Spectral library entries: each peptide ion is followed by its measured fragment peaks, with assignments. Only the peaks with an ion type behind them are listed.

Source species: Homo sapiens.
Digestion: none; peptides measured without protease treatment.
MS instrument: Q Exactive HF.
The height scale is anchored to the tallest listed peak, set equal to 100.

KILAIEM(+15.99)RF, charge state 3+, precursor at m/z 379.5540
86.097 [100.0] <Imm-L/I>, 84.081 [56.5] <Imm-K-NH3>, 426.306 [19.7] <b4+>, 534.266 [19.5] <y4-CH4SO+>,
598.263 [16.4] <y4+>, 120.081 [16.1] <Imm-F>, 102.055 [12.5] <Imm-E>, 405.225 [10.7] <y3-CH4SO+>,
580.248 [10.6] <y4-H2O+>, 84.045 [9.4] <Imm-E-H2O>, 469.222 [8.2] <y3+>, 355.267 [7.2] <b3+>,
166.085 [5.2] <y1+>
How sure: 0.99